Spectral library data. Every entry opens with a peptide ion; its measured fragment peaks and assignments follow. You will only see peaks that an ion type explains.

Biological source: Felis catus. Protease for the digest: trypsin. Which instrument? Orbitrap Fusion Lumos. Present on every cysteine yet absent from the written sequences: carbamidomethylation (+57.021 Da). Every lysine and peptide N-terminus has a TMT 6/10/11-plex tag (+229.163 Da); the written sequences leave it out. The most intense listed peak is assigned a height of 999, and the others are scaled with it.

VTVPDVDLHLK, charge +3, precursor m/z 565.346
pk 489.36 999 "y2"
pk 376.27 729 "y1"
pk 955.53 683 "b7"
pk 529.35 547 "b3"
pk 313.71 541 "y3(2+)"
pk 741.43 479 "b5"
pk 110.07 462 "imm(H)"
pk 1068.61 313 "b8"
pk 430.28 222 "b2"
pk 230.17 193 "cleaved tag"
pk 251.15 167 "internal LH"
pk 427.18 153 "internal PDVD"
pk 370.25 149 "y4(2+)"
pk 329.24 135 "b1"
pk 477.30 109 "y6(2+)"
pk 501.36 91 "a3"
pk 583.34 87 "y8(2+)"
pk 1165.67 85 "y8"
pk 213.09 81 "internal PD"
pk 223.15 79 "internal LH-28"
pk 603.34 77 "b9(2+)"
pk 739.50 68 "y4"
pk 840.50 60 "b6"
pk 854.53 58 "y5"
pk 511.34 56 "b3-18"
pk 301.24 39 "a1"
pk 1040.62 37 "a8"
pk 559.34 35 "parent-18(3+)"
pk 427.77 26 "y5(2+)"
pk 312.15 25 "internal VPD"
pk 364.23 23 "internal LHL"
pk 366.18 21 "internal DLH"
pk 215.10 20 "internal DV"
pk 412.27 20 "b2-18"
pk 468.29 18 "y6-18(2+)"
Probability: 99%

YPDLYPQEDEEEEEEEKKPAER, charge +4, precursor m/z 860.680
pk 605.31 999 "b3"
pk 718.40 906 "b4"
pk 1280.12 878 "y17(2+)"
pk 881.46 775 "b5"
pk 136.08 682 "imm(Y)"
pk 853.75 606 "y17(3+)"
pk 1167.57 427 "y15(2+)"
pk 230.17 416 "cleaved tag"
pk 1103.05 345 "y14(2+)"
pk 393.23 338 "b1"
pk 1045.53 289 "y13(2+)"
pk 853.46 261 "a5"
pk 981.01 211 "y12(2+)"
pk 226.12 188 "internal PQ"
pk 1231.59 178 "y16(2+)"
pk 175.12 167 "y1"
pk 1158.56 145 "y15-18(2+)"
pk 1222.59 142 "y16-18(2+)"
pk 1271.12 139 "y17-18(2+)"
pk 1036.52 131 "y13-18(2+)"
pk 916.49 122 "y11(2+)"
pk 365.24 118 "a1"
pk 470.19 118 "internal PQED"
pk 355.16 107 "internal PQE"
pk 697.36 99 "y13(3+)"
pk 722.93 88 "y8(2+)"
pk 1094.53 87 "y14-17(2+)"
pk 690.40 80 "a4"
pk 326.17 73 "internal PDL"
pk 213.09 70 "internal PD"
Probability: 99%